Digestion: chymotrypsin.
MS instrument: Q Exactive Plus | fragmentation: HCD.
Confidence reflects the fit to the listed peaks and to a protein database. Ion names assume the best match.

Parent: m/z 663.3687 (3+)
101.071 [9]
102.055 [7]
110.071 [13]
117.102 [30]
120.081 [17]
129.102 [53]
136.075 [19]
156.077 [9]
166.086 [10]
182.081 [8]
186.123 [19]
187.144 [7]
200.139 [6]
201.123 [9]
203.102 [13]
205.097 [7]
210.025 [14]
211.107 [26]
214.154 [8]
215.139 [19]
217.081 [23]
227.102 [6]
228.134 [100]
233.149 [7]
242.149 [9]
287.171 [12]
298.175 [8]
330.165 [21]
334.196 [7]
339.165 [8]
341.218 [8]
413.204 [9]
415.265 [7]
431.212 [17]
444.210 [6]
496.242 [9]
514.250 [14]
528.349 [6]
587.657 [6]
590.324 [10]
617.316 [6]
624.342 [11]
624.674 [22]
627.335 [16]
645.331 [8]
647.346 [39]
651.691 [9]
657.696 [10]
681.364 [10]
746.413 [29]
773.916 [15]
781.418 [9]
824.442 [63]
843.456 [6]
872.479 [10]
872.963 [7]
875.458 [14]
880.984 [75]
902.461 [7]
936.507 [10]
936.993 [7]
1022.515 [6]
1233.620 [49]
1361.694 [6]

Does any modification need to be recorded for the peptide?
Modifications to report: none.

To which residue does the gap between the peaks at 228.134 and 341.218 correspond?
Gap: 113.084 | Match: leucine or isoleucine (L/I) | Residue mass: 113.084

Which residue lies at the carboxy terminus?
L/I = leucine or isoleucine.

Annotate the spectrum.
b2 228.134, y16++ 880.984, y15++ 824.442, y11 1233.620, y6 647.346, y7 746.413, b2-NH3 211.107, int IT 215.139, int GK 186.123, imm F 120.081, y14++ 773.916, y8 875.458, int TGK 287.171, y12++ 681.364, y16-NH3++ 872.479, y5 590.324, precursor-NH3+++ 657.696, y17-NH3++ 936.507, y2-H2O 242.149, imm Q 101.071, b3 341.218, int IT-CO 187.144, int TGKK 415.265, imm E 102.055, a2 200.139, y9 1022.515, y16+++ 587.657, y11++ 617.316

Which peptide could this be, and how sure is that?
VQITGKKPNFEVGSSRQL, confident